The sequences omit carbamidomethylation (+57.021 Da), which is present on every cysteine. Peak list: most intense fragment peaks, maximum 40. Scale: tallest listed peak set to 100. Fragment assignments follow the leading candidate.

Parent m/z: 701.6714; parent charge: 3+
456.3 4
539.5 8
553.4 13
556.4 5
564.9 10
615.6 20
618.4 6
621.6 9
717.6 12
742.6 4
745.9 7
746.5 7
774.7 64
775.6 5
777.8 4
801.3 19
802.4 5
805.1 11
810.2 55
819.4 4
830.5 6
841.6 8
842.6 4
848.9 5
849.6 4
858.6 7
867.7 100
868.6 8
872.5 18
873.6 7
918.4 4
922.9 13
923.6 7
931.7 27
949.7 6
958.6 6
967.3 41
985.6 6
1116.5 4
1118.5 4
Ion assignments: 456.3: y4, 553.4: y5, 556.4: b6, 615.6: y11 2+, 621.6: y18 3+, 717.6: y13 2+, 745.9: y14 2+, 774.7: y15 2+, 801.3: y7, 802.4: y7 13C, 810.2: y16 2+, 867.7: y17 2+, 872.5: y8, 873.6: y8 13C, 922.9: y18-H2O 2+ or y18-NH3 2+, 931.7: y18 2+, 967.3: y19 2+, 985.6: y9, 1116.5: y10, 1118.5: b12
ID: GIAQDAGGM(ox)GLMIAFTPHDGK
Conf.: good, 90%
Alternatives: GIAQDAGGMGLM(ox)IAFTPHDGK (speculative, 10%)
Molecular formula: C90H143N25O29S2; Precursor error: -0.1 ppm; Bonds covered: 14 of 20; Measured neutral mass: 2101.992 Da

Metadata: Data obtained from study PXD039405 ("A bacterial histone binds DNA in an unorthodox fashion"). Experimental condition: organism: Bdellovibrio bacteriovorus; material: cells; extract: sucrose gradient top fraction (soluble cytosolic proteins); method: LTQ Orbitrap Velos, CID, 120 min stepped gradient. Proteins were proteolysed with trypsin. Fragmentation = CID. Fragments were measured at unit resolution, so match them within 0.5 m/z.